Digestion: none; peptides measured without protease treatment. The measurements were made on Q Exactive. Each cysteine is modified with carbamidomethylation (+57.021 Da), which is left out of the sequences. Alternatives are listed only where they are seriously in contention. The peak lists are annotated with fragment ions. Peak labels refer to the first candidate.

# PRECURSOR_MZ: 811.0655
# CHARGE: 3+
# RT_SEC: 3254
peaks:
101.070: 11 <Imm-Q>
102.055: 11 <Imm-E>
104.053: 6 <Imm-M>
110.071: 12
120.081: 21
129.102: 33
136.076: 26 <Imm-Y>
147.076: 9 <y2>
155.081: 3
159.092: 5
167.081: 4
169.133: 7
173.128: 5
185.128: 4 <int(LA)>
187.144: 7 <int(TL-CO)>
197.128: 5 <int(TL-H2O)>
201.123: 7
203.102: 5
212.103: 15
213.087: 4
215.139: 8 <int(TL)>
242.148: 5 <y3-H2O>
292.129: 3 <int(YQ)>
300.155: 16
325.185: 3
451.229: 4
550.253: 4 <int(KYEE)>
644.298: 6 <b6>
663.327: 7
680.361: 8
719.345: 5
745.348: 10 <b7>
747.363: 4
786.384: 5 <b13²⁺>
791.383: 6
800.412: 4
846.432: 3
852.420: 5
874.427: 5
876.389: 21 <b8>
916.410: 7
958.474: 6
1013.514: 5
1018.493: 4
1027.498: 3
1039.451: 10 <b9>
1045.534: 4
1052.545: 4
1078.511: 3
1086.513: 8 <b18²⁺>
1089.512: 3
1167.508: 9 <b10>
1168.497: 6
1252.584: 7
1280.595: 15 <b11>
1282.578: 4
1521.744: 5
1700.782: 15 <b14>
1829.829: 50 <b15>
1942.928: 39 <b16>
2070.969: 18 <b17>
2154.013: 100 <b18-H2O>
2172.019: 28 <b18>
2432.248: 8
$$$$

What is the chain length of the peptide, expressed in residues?
21 residues in total.

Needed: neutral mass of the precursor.
Evaluating 3 × (m/z − 1.00728) gives 2430.175 Da.

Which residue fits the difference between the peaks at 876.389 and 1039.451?
For a gap of 163.062, the match is tyrosine (Y), with residue mass 163.063.

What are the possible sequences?
SRAEAETMYQIKYEELQTLAG
Estimated confidence: confident
Other contenders: none